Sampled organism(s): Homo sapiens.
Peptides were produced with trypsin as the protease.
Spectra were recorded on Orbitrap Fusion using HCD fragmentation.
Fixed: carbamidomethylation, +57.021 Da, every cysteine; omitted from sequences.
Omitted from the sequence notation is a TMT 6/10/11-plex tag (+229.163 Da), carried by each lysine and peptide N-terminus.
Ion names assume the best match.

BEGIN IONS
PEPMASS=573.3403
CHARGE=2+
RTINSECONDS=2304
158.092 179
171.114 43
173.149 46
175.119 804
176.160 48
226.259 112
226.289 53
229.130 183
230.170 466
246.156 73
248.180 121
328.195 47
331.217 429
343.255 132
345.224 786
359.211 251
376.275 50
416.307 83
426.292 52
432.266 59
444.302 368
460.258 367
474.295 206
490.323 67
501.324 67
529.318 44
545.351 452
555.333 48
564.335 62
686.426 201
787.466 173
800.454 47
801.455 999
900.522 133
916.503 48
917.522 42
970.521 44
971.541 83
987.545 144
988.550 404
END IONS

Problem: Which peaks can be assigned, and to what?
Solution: y1-NH3 = 158.092 | int VA = 171.114 | y1 = 175.119 | y2-NH3 = 229.130 | cleaved tag = 230.170 | y2 = 246.156 | y3-NH3 = 328.195 | a1 = 331.217 | y3 = 345.224 | b1 = 359.211 | a2 = 432.266 | b2 = 460.258 | a3 = 545.351 | b3-H2O = 555.333 | prec-H2O++ = 564.335 | b4 = 686.426 | y7 = 787.466 | b5 = 801.455 | b6 = 900.522

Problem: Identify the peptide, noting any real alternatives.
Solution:
1) ETLIDVAR - 99%

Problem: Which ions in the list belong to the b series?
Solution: b1, b2, b4, b5 and b6.

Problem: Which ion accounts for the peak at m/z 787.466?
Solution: m/z 787.466 = y7; the last 7 residues (TLIDVAR), charge 1+.